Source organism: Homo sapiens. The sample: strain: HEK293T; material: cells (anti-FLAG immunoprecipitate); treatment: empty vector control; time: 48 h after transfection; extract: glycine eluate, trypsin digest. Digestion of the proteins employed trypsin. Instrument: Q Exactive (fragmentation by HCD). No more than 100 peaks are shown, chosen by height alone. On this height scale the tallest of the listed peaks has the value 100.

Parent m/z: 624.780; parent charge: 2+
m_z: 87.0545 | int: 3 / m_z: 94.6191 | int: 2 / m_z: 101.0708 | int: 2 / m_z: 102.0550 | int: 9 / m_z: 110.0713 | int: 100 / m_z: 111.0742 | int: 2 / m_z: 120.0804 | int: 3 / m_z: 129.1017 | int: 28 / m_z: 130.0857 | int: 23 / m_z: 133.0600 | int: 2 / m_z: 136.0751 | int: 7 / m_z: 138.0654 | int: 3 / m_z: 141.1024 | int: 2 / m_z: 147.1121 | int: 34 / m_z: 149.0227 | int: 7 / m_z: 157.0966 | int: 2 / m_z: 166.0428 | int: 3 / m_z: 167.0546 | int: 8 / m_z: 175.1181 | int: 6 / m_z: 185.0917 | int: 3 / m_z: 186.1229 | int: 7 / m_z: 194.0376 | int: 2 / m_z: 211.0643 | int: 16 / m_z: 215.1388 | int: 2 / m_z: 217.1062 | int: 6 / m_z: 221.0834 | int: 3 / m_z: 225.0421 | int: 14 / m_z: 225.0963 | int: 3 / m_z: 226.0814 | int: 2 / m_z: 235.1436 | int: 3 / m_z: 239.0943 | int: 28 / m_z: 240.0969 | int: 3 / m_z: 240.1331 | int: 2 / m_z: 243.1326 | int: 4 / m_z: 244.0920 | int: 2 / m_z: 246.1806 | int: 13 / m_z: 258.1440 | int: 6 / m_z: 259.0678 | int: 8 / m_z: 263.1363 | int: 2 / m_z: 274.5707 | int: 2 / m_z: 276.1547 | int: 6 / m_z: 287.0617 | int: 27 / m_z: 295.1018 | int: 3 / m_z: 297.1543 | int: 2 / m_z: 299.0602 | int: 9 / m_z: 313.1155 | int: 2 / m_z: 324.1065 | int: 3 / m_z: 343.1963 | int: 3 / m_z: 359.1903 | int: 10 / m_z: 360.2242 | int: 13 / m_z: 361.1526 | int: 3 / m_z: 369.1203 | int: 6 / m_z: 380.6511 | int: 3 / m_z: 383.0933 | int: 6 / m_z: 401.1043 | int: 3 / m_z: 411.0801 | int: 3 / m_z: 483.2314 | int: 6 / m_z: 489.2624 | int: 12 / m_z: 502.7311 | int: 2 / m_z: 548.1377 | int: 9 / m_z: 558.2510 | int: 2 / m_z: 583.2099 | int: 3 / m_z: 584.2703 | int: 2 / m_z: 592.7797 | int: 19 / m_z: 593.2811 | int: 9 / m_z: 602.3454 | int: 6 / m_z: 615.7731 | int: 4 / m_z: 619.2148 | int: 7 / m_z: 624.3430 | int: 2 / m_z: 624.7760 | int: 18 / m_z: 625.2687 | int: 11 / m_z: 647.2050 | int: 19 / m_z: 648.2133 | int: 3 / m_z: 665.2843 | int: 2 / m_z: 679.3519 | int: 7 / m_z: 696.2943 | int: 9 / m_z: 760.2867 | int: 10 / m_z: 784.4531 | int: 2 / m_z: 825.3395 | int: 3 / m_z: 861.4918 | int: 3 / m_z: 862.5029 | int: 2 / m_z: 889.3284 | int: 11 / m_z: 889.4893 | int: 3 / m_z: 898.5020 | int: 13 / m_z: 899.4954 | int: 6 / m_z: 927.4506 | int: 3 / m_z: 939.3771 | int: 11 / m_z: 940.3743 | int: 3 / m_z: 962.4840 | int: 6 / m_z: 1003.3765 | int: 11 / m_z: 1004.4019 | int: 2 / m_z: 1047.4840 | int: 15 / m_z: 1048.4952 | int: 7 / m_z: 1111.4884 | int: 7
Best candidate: HC[Methylthio]NM[Oxidation]VLENVK, confident, 99%
Formula: C50H85N15O16S3
Calculated monoisotopic mass: 1247.5461 Da
Explained intensity: 66%
Bonds covered: 9 of 9
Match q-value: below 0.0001
From protein: Small nuclear ribonucleoprotein Sm D2 (SNRPD2, P62316)
Location: 62-71
Organism: Homo sapiens
Measured neutral mass: 1247.545 Da
Stretches of unproven order: none
Peak assignments:
| m/z | ion |
|---|---|
| 110.0713 | imm H |
| 147.1121 | y1 |
| 129.1017 | y1-H2O |
| 287.0617 | b2 |
| 130.0857 | y1-NH3 |
| 592.7797 | precursor-CH4SO^2 |
| 647.2050 | b5 |
| 624.7760 | precursor^2 |
| 1047.4840 | y9-CH4SO |
| 246.1806 | y2 |
| 360.2242 | y3 |
| 489.2624 | y4 |
| 889.3284 | b7 |
| 939.3771 | b8-CH4SO |
| 1003.3765 | b8 |
| 760.2867 | b6 |
| 548.1377 | b4 |
| 102.0550 | imm E |
| 593.2811 | precursor-CH4SO^2 iso1 |
| 696.2943 | b6-CH4SO |
| 259.0678 | a2 |
| 619.2148 | a5 |
| 1111.4884 | y9 |
| 1048.4952 | y9-CH4SO iso1 |
| 602.3454 | y5 |
| 383.0933 | b3-H2O |
| 962.4840 | y8 |
| 243.1326 | LE internal |
| 615.7731 | precursor-H2O^2 |
| 583.2099 | b5-CH4SO |
| 380.6511 | b6^2 |
| 343.1963 | y3-NH3 |
| 411.0801 | C[Methylthio]NM[Oxidation] internal |
| 648.2133 | b5 iso1 |
| 940.3743 | b8-CH4SO iso1 |
| 87.0545 | imm N |
| 401.1043 | b3 |
| 324.1065 | b5^2 |
| 361.1526 | NM[Oxidation]V internal |
| 244.0920 | EN internal |
| 111.0742 | imm H iso1 |
| 784.4531 | y7-CH4SO |
| 226.0814 | EN-H2O internal |
| 215.1388 | LE-CO internal |